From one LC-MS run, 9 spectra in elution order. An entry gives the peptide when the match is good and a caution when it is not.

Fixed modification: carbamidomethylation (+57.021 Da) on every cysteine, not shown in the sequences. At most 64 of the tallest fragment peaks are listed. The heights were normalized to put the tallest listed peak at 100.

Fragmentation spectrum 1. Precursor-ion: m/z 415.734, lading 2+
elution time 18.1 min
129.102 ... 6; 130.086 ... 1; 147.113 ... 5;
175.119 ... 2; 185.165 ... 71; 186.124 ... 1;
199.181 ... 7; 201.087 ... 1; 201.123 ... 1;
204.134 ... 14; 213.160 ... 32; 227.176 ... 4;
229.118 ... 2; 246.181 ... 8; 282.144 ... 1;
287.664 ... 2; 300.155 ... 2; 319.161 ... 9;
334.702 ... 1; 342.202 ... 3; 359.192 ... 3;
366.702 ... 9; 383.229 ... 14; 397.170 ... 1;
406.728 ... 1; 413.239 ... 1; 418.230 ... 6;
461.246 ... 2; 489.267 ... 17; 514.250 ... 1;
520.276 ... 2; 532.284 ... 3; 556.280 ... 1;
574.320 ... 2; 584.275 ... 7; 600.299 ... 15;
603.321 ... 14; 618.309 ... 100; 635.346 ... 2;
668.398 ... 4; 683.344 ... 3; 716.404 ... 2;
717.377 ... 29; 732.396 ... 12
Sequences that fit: {"IVEAVDGK": 0.99}
Calculated monoisotopic mass: 829.4545 Da
Precursor neutral mass: 829.453 Da
Fragment matches: 147.113 is y1, 204.134 is y2, 319.161 is y3, 418.230 is y4, 489.267 is y5, 618.309 is y6, 717.377 is y7, 359.192 is y7²⁺, 213.160 is b2, 342.202 is b3, 413.239 is b4, 129.102 is y1-H2O, 130.086 is y1-NH3, 186.124 is y2-H2O, 600.299 is y6-H2O, 185.165 is a2, 406.728 is precursor-H2O²⁺, 201.087 is internal-EA, 201.123 is internal-VE-CO, 229.118 is internal-VE, 282.144 is internal-VEA-H2O, 300.155 is internal-VEA

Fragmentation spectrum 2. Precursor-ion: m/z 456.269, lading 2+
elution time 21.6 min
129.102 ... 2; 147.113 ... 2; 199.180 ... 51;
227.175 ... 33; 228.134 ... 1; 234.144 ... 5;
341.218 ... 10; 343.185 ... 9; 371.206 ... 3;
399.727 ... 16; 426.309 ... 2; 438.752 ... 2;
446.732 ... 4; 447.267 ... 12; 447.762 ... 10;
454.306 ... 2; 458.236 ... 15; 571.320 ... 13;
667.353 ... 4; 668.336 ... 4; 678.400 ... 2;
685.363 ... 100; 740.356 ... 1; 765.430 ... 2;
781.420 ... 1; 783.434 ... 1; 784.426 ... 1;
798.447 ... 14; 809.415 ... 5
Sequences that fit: {"LLNLSHSK": 0.99}
Calculated monoisotopic mass: 910.5236 Da
Precursor neutral mass: 910.523 Da
Fragment matches: 147.113 is y1, 234.144 is y2, 371.206 is y3, 458.236 is y4, 571.320 is y5, 685.363 is y6, 343.185 is y6²⁺, 798.447 is y7, 399.727 is y7²⁺, 227.175 is b2, 341.218 is b3, 454.306 is b4, 678.400 is b6, 765.430 is b7, 129.102 is y1-H2O, 667.353 is y6-H2O, 668.336 is y6-NH3, 781.420 is y7-NH3, 199.180 is a2, 426.309 is a4, 447.267 is precursor-H2O²⁺, 228.134 is internal-LN

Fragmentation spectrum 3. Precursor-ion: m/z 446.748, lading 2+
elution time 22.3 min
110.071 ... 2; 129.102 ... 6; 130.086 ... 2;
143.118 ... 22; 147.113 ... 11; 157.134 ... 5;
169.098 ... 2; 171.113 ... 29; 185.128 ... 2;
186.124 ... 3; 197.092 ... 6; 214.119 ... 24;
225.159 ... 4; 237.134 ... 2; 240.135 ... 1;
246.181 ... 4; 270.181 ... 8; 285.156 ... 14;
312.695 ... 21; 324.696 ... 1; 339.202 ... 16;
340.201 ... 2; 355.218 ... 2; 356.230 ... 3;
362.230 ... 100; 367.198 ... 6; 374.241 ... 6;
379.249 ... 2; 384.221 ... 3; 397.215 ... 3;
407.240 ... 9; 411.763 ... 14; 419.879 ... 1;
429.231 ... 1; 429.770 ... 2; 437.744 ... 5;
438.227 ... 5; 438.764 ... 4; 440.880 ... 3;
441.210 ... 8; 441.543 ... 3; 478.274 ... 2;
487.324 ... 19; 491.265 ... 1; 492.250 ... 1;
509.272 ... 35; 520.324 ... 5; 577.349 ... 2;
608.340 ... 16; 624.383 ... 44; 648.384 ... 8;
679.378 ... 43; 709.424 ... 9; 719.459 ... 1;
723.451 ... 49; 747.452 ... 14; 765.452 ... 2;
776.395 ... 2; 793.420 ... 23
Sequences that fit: {"VNAVFSQK": 0.99}
Calculated monoisotopic mass: 891.4814 Da
Precursor neutral mass: 891.481 Da
Fragment matches: 147.113 is y1, 509.272 is y4, 608.340 is y5, 679.378 is y6, 793.420 is y7, 397.215 is y7²⁺, 214.119 is b2, 285.156 is b3, 384.221 is b4, 129.102 is y1-H2O, 130.086 is y1-NH3, 491.265 is y4-H2O, 492.250 is y4-NH3, 776.395 is y7-NH3, 197.092 is b2-NH3, 367.198 is b4-NH3, 186.124 is a2, 356.230 is a4, 437.744 is precursor-H2O²⁺
Another precursor seems to contribute: AVVHIQVK, 2+, precursor 447.28. Ions: 171.113 is b2, 246.181 is y2, 270.181 is b3, 374.241 is y3, 407.240 is b4, 487.324 is y4, 520.324 is b5, 624.383 is y5, 648.384 is b6, 723.451 is y6, 747.452 is b7

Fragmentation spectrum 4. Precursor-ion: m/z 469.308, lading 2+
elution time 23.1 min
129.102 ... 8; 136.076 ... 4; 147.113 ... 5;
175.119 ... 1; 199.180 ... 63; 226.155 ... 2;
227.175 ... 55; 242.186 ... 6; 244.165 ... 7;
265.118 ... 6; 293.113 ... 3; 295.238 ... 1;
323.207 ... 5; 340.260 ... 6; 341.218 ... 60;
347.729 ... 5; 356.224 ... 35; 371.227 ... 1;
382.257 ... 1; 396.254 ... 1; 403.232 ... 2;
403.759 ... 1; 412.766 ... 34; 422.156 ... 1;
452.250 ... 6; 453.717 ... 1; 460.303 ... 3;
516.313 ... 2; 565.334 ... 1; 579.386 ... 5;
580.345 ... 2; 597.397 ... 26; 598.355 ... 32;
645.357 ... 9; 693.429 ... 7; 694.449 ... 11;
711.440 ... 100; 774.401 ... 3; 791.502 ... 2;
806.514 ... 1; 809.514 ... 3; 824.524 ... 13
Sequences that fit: {"LLIKEPPK": 0.99}
Calculated monoisotopic mass: 936.6008 Da
Precursor neutral mass: 936.601 Da
Fragment matches: 147.113 is y1, 244.165 is y2, 341.218 is y3, 598.355 is y5, 711.440 is y6, 356.224 is y6²⁺, 824.524 is y7, 412.766 is y7²⁺, 227.175 is b2, 340.260 is b3, 597.397 is b5, 694.449 is b6, 347.729 is b6²⁺, 791.502 is b7, 396.254 is b7²⁺, 129.102 is y1-H2O, 226.155 is y2-H2O, 323.207 is y3-H2O, 452.250 is y4-H2O, 580.345 is y5-H2O, 693.429 is y6-H2O, 806.514 is y7-H2O, 403.759 is y7-H2O²⁺, 579.386 is b5-H2O, 199.180 is a2, 460.303 is precursor-H2O²⁺, 242.186 is internal-IK, 371.227 is internal-IKE

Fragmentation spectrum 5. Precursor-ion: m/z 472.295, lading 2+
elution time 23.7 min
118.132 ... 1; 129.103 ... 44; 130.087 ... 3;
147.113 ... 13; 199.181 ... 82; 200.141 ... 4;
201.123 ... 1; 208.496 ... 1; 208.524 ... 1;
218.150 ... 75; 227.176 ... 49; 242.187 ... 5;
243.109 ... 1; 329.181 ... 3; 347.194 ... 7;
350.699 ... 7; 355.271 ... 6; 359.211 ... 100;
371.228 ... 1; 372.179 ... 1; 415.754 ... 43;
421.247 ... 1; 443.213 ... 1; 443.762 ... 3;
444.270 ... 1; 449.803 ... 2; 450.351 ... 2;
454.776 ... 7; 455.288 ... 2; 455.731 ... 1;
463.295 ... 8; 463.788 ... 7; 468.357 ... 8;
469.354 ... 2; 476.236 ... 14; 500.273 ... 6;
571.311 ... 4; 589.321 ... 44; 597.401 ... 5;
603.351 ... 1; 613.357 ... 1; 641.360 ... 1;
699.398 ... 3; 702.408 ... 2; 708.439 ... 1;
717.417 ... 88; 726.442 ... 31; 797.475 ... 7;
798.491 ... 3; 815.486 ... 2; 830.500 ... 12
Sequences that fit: {"LLKLEEAK": 0.99}
Calculated monoisotopic mass: 942.5750 Da
Precursor neutral mass: 942.575 Da
Fragment matches: 147.113 is y1, 218.150 is y2, 347.194 is y3, 476.236 is y4, 589.321 is y5, 717.417 is y6, 359.211 is y6²⁺, 830.500 is y7, 415.754 is y7²⁺, 227.176 is b2, 355.271 is b3, 468.357 is b4, 597.401 is b5, 726.442 is b6, 797.475 is b7, 129.103 is y1-H2O, 130.087 is y1-NH3, 200.141 is y2-H2O, 201.123 is y2-NH3, 329.181 is y3-H2O, 571.311 is y5-H2O, 350.699 is y6-NH3²⁺, 199.181 is a2, 463.295 is precursor-H2O²⁺, 242.187 is internal-LK, 371.228 is internal-KLE, 372.179 is internal-LEE, 443.213 is internal-LEEA, 500.273 is internal-KLEE

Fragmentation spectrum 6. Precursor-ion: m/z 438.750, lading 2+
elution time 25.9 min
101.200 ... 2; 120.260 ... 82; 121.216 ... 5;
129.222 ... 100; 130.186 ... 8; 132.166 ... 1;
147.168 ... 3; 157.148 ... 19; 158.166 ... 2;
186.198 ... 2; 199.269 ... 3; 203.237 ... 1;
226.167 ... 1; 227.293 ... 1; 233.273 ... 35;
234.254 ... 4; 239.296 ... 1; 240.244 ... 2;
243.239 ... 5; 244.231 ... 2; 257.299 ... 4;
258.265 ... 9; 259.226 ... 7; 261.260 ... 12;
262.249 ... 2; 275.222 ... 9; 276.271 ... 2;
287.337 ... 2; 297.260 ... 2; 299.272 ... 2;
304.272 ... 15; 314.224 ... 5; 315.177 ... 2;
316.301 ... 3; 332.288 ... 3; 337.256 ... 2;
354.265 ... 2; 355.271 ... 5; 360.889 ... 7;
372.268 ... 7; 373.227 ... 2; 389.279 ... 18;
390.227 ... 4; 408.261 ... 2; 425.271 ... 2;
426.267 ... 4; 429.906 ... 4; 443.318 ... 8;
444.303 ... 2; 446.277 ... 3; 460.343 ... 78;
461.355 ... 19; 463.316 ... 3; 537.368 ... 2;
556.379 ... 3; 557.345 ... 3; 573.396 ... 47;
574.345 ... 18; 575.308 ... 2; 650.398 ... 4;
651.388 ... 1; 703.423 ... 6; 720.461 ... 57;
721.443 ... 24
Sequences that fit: {"GVFLANQK": 0.60}
Precursor neutral mass: 875.485 Da
Fragment matches: none made

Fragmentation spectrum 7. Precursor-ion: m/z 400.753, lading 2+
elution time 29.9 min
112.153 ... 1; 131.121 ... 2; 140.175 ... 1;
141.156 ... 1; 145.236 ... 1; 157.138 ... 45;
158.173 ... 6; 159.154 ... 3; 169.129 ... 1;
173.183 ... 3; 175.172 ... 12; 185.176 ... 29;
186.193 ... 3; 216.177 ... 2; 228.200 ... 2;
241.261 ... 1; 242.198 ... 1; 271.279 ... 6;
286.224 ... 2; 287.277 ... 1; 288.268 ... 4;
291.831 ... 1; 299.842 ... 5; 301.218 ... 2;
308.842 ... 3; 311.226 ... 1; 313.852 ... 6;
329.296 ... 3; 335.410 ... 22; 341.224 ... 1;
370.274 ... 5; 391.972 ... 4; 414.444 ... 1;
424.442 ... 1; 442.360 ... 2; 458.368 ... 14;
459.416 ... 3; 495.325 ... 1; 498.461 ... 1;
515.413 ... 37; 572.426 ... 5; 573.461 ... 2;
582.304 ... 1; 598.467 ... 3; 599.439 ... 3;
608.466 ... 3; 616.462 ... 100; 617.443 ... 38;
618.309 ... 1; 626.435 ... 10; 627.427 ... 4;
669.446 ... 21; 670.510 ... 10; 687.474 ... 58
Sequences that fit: {"IATGGLLR": 0.60}
Precursor neutral mass: 799.491 Da
Fragment matches: none made

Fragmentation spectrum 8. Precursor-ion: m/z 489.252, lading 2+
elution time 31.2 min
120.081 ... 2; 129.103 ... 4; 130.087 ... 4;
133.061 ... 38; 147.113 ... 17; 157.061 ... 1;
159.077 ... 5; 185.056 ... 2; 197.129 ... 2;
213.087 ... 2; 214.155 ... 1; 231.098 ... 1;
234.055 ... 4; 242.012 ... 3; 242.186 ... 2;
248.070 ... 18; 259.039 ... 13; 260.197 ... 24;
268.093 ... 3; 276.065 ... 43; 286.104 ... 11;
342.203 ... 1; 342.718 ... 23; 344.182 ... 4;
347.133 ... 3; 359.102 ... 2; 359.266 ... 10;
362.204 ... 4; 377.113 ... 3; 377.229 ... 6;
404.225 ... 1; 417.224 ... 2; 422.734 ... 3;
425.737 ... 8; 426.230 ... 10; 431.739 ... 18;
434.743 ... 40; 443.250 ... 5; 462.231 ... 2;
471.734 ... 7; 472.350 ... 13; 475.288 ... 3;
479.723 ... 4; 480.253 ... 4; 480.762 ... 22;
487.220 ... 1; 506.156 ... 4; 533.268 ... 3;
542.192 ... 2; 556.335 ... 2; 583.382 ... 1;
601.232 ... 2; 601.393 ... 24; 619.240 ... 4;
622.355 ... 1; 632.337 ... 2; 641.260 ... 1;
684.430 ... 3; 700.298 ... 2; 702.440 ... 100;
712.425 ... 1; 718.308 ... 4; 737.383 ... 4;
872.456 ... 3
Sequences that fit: {"DCTELVLK": 0.99}
Calculated monoisotopic mass: 976.4899 Da
Precursor neutral mass: 976.489 Da
Fragment matches: 147.113 is y1, 260.197 is y2, 359.266 is y3, 472.350 is y4, 601.393 is y5, 702.440 is y6, 431.739 is y7²⁺, 276.065 is b2, 377.113 is b3, 506.156 is b4, 619.240 is b5, 718.308 is b6, 129.103 is y1-H2O, 130.087 is y1-NH3, 242.186 is y2-H2O, 583.382 is y5-H2O, 684.430 is y6-H2O, 342.718 is y6-H2O²⁺, 422.734 is y7-H2O²⁺, 359.102 is b3-H2O, 601.232 is b5-H2O, 700.298 is b6-H2O, 248.070 is a2, 480.253 is precursor-H2O²⁺, 213.087 is internal-TE-H2O, 231.098 is internal-TE, 342.203 is internal-ELV, 344.182 is internal-TEL, 443.250 is internal-TELV

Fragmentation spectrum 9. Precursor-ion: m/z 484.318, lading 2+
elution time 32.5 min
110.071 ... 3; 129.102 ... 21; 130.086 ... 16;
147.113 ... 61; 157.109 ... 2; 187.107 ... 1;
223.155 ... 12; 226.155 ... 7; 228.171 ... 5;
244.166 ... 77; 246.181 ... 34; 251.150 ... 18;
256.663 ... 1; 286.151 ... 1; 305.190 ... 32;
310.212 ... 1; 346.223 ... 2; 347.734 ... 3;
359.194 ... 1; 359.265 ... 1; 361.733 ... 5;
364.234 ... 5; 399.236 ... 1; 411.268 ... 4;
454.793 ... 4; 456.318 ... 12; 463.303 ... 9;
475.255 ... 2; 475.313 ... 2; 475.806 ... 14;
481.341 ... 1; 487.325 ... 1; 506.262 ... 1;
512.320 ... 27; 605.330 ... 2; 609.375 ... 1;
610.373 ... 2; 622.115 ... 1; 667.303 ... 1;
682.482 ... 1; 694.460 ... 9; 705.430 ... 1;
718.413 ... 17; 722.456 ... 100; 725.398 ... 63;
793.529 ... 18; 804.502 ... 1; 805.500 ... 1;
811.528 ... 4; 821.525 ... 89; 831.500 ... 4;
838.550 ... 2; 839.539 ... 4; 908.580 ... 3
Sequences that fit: {"REILPLVK": 0.99}
Calculated monoisotopic mass: 966.6226 Da
Precursor neutral mass: 966.621 Da
Fragment matches: 147.113 is y1, 246.181 is y2, 359.265 is y3, 456.318 is y4, 682.482 is y6, 811.528 is y7, 286.151 is b2, 399.236 is b3, 512.320 is b4, 256.663 is b4²⁺, 609.375 is b5, 305.190 is b5²⁺, 722.456 is b6, 361.733 is b6²⁺, 821.525 is b7, 411.268 is b7²⁺, 129.102 is y1-H2O, 130.086 is y1-NH3, 228.171 is y2-H2O, 705.430 is b6-NH3, 804.502 is b7-NH3, 694.460 is a6, 793.529 is a7, 475.313 is precursor-H2O²⁺, 475.806 is precursor-NH3²⁺, 310.212 is internal-PLV, 805.500 is b7-NH3 isotope
Another precursor seems to contribute: HILVFDPK, 2+, precursor 484.78. Ions: 244.166 is y2, 251.150 is b2, 359.194 is y3, 364.234 is b3, 463.303 is b4, 506.262 is y4, 605.330 is y5, 610.373 is b5, 718.413 is y6, 725.398 is b6, 831.500 is y7

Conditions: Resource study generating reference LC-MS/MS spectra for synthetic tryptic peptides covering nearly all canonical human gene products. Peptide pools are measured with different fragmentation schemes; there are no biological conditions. The sample: run type: standard. The experiment used HCD for fragmentation. Material: synthetic peptides.